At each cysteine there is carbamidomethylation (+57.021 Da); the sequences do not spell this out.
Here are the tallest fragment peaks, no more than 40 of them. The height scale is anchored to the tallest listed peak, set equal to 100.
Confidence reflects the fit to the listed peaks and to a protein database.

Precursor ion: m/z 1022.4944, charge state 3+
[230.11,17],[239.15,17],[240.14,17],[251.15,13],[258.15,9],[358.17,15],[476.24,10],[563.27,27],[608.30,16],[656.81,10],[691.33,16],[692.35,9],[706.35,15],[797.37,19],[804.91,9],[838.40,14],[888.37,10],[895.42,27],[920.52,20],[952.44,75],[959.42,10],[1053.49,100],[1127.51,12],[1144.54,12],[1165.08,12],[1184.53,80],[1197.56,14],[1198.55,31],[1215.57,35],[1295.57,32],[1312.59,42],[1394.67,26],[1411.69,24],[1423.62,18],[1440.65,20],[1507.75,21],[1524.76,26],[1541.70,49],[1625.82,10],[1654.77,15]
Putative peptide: QKPDGVFQEDAPVITQQMTGGFQSAEEK
Probability: 0.99
Modifications: none | Formula: C132H205N35O47S | Calculated mass: 3064.4448 Da | Explained intensity: 82% | Cleavages seen: 14 of 27 | Protein: Complement C3 (C3, F7BTW7) | Protein's organism: Equus caballus | Precursor neutral mass: 3064.461 Da | Order not fixed by the main ion series: Q1-D10, A25-K28
Assigned peaks: 476.24 (y4+), 563.27 (y5+), 691.33 (y6+), 838.40 (y7+), 895.42 (y8+), 952.44 (y9+), 1053.49 (y10+), 1184.53 (y11+), 1440.65 (y13+), 1541.70 (y14+), 1654.77 (y15+), 1144.54 (b10+), 1215.57 (b11+), 656.81 (b12++), 1411.69 (b13+), 706.35 (b13++), 1524.76 (b14+), 1625.82 (b15+), 258.15 (y2-H2O+), 1423.62 (y13-NH3+), 239.15 (b2-H2O+), 240.14 (b2-NH3+), 608.30 (b6-NH3+), 1127.51 (b10-NH3+), 1197.56 (b11-H2O+), 1198.55 (b11-NH3+), 1394.67 (b13-NH3+), 1507.75 (b14-NH3+), 804.91 (b15-NH3++), 230.11 (int(TQ)), 358.17 (int(TQQ))

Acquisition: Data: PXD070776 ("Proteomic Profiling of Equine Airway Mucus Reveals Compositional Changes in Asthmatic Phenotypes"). Derived from Equus caballus. The study asks how the protein composition of airway mucus changes in equine asthma. Mucus was isolated from bronchoalveolar lavage fluid of healthy horses and of horses with mild to moderate or severe asthma, mostly in technical triplicate, and quantified by label-free proteomics. Recorded for this sample: material: airway mucus from bronchoalveolar lavage fluid; extract: Alcian Blue precipitated mucus pellet, FASP tryptic digest. Proteins were cut into peptides with trypsin. Instrument and fragmentation method: Q Exactive HF, HCD.